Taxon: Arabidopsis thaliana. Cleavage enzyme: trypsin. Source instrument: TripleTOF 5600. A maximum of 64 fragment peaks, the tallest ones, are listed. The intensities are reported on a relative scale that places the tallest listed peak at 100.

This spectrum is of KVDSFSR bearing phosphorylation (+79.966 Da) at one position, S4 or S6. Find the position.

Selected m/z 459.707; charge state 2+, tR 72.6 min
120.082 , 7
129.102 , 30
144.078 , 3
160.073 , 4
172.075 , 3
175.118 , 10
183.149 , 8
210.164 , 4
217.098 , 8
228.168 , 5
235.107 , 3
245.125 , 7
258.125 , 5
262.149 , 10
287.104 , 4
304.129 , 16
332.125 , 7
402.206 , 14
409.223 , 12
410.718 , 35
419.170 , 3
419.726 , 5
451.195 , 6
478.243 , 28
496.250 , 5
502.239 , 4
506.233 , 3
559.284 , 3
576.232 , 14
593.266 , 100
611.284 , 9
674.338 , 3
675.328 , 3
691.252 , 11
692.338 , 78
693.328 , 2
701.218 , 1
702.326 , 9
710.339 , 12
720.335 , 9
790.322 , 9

The fragment evidence, y2 at 262.149 and y3 at 409.223, agrees with S4 but not with S6. The site is S4, and the peptide is written KVDS[Phospho]FSR.

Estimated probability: 99%
Ions assigned: y1 (175.118); y2 (262.149); y3 (409.223); y5 (691.252); y6 (790.322); b2 (228.168); y2-NH3 (245.125); y4-H3PO4 (478.243); y5-H3PO4 (593.266); y6-H3PO4 (692.338); b2-H2O (210.164); b5-H3PO4 (559.284); p-H3PO4^2 (410.718); p-NH3^2 (451.195); internal FS-H2O (217.098); internal FS (235.107); F immonium (120.082)